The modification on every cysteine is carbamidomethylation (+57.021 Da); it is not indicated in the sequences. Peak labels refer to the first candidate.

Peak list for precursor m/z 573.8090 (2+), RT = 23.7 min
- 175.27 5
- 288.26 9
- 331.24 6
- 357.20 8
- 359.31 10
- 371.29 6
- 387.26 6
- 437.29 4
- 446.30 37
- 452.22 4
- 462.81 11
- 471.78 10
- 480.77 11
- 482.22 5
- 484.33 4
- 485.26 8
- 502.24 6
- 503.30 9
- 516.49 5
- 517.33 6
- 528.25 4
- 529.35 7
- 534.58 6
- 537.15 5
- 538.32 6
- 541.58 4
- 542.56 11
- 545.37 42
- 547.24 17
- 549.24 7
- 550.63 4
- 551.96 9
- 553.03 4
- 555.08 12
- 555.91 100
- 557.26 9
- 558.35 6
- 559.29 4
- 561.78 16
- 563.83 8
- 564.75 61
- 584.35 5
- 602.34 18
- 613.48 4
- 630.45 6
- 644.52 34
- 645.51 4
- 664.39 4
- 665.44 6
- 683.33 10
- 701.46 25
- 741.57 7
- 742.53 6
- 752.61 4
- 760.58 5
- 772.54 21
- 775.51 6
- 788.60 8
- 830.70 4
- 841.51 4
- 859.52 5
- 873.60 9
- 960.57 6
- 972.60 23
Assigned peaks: 175.27: y1 | 288.26: y2 | 359.31: a4 | 387.26: b4 | 480.77: y9²⁺ | 517.33: a6 | 545.37: b6 | 564.75: precursor-H2O²⁺ | 584.35: y5-H2O | 602.34: y5 | 760.58: y7 | 772.54: b8 | 841.51: b9-H2O | 859.52: b9 | 960.57: y9 | 972.60: b10
Best match: (+27.99)-TGLSASNLSLR
How sure: moderate, 70%
Alternatives: SWSRAIDRR, very low, 10%
The fragments do not clearly separate these candidates.

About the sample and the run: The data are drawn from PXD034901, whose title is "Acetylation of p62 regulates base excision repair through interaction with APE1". Organism of origin: Homo sapiens. Conditions of this sample: material: cells; genotype: Flag-p62 K264Q (acetylation-mimic) expression; treatment: pull-down bait Flag-p62-K264Q; extract: Flag-M2 affinity purification. Digestion was done with trypsin. Run on LTQ Orbitrap Elite, fragmented with CID. Fragment tolerance: 0.5 m/z.